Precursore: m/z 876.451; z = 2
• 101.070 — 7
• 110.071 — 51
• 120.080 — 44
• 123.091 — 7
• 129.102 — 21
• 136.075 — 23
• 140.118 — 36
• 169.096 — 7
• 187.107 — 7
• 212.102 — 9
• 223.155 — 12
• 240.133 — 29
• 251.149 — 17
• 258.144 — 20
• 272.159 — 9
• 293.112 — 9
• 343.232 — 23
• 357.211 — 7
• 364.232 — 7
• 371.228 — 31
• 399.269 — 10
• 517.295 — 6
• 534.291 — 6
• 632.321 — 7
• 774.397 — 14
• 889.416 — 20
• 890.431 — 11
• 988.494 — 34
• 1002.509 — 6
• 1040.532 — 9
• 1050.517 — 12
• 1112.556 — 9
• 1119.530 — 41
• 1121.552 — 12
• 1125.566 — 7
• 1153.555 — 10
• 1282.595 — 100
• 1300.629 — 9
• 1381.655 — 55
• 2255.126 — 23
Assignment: VSAIVYMVDAADQEKI - 0.99
Calculated mass: 1750.8811 Da; Intensity explained: 56%; Protein's organism: Bos taurus; Precursor neutral mass: 1750.887 Da; Residues the ladder does not order: V1-S2, Q13-I16
Fragment matches: 101.070 Imm-Q, 136.075 Imm-Y, 169.096 b2-H2O, 187.107 b2, 240.133 b3-H2O, 258.144 b3, 272.159 SAI internal, 343.232 a4, 371.228 b4, 517.295 y4, 632.321 y5, 774.397 y7, 889.416 y8, 988.494 y9, 1119.530 y10, 1282.595 y11, 1381.655 y12

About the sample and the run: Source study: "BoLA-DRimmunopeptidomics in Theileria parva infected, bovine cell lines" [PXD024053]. Source organism: Bos taurus. The analysis was done without digesting the sample with a protease.